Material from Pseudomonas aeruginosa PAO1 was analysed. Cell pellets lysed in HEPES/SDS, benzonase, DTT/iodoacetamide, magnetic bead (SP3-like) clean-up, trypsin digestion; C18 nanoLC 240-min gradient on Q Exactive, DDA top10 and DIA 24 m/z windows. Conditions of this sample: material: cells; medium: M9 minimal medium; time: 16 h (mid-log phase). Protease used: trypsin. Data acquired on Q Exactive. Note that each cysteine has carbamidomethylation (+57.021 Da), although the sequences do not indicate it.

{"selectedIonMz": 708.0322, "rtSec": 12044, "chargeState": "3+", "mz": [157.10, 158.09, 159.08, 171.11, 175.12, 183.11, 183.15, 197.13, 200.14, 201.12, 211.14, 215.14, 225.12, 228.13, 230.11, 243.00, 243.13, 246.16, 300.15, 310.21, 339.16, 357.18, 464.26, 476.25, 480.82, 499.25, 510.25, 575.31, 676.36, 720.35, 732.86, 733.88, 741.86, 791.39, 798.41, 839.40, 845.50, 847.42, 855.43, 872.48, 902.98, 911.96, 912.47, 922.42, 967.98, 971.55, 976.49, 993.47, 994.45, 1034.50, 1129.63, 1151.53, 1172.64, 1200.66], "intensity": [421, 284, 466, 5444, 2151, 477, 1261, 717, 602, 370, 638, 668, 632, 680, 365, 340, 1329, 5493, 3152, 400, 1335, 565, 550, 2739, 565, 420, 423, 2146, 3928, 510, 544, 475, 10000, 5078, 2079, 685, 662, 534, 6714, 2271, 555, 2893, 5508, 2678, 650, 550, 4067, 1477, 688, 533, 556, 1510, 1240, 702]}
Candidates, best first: unknown